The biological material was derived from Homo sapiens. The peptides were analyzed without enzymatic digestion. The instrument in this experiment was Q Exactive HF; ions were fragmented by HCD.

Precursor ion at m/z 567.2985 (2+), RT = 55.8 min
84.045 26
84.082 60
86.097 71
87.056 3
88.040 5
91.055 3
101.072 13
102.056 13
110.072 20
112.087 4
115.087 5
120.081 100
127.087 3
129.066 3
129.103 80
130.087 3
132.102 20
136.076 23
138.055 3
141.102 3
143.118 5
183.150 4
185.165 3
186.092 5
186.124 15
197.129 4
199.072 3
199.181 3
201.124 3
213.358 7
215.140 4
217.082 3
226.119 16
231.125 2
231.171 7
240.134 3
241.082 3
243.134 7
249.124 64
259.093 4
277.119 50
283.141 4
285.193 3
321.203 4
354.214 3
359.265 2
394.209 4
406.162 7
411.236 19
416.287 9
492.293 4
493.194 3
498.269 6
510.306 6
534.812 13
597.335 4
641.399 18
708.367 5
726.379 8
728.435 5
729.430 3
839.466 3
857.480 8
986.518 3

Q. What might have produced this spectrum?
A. FEESPQGKVL
Estimated probability: 99%
Alternative assignments: -

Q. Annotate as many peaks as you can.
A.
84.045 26 imm E-18
84.082 60 imm K-17
86.097 71 imm L/I
87.056 3 unknown
88.040 5 unknown
91.055 3 unknown
101.072 13 imm Q
102.056 13 imm E
110.072 20 unknown
112.087 4 unknown
115.087 5 unknown
120.081 100 imm F
127.087 3 unknown
129.066 3 unknown
129.103 80 unknown
130.087 3 unknown
132.102 20 y1
136.076 23 unknown
138.055 3 unknown
141.102 3 unknown
143.118 5 unknown
183.150 4 unknown
185.165 3 unknown
186.092 5 unknown
186.124 15 internal GK
197.129 4 unknown
199.072 3 internal ES-18
199.181 3 unknown
201.124 3 unknown
213.358 7 unknown
215.140 4 unknown
217.082 3 internal ES
226.119 16 internal PQ
231.125 2 unknown
231.171 7 y2
240.134 3 unknown
241.082 3 internal EE-18
243.134 7 unknown
249.124 64 a2
259.093 4 internal EE
277.119 50 b2
283.141 4 internal PQG
285.193 3 internal GKV
321.203 4 y6^2
354.214 3 unknown
359.265 2 y3
394.209 4 unknown
406.162 7 b3
411.236 19 internal PQGK
416.287 9 y4
492.293 4 unknown
493.194 3 b4
498.269 6 unknown
510.306 6 internal PQGKV
534.812 13 unknown
597.335 4 unknown
641.399 18 y6
708.367 5 unknown
726.379 8 unknown
728.435 5 y7
729.430 3 unknown
839.466 3 y8-18
857.480 8 y8
986.518 3 y9

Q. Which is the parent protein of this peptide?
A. Regulating synaptic membrane exocytosis protein 2 (RIMS2, Q9UQ26), residues 1329 to 1338.